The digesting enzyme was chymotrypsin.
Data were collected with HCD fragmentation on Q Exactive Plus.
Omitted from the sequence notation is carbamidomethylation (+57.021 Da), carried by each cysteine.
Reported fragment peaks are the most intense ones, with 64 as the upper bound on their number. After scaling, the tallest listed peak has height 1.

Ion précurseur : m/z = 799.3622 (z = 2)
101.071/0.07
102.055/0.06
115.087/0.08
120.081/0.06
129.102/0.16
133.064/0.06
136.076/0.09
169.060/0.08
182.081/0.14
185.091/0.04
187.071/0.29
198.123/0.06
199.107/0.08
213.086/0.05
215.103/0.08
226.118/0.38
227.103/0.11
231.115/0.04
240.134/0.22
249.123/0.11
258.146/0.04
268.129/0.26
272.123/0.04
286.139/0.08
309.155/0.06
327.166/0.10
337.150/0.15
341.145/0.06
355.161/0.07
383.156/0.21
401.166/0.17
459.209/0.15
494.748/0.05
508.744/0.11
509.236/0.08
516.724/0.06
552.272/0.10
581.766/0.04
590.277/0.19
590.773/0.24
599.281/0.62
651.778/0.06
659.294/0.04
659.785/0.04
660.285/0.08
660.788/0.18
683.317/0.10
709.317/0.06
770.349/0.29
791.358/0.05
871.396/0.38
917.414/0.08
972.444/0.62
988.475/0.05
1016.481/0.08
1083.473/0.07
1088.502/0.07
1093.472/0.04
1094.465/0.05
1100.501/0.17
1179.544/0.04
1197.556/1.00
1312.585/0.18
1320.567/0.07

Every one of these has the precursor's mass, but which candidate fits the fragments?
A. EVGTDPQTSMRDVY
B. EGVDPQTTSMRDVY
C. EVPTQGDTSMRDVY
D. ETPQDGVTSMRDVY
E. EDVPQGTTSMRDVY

The answer is B, EGVDPQTTSMRDVY.

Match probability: 99%
Matched peaks: immonium Q (101.071), a1 (102.055), immonium Y (136.076), b2-18 (169.060), y1 (182.081), int. DP-28 (185.091), b2 (187.071), int. PQ-28 (198.123), int. DP (213.086), int. VD (215.103), int. PQ (226.118), a3 (258.146), b3-18 (268.129), int. GVD (272.123), b3 (286.139), int. PQT-18 (309.155), int. PQT (327.166), int. DPQ (341.145), b4-18 (383.156), b4 (401.166), y4 (552.272), y10-18^2+ (590.277), y10-17^2+ (590.773), y10^2+ (599.281), b12^2+ (659.294), y5 (683.317), b7-18 (709.317), y6 (770.349), y7 (871.396), y8 (972.444), y9-17 (1083.473), y9 (1100.501), y10-18 (1179.544), y10 (1197.556), y11 (1312.585)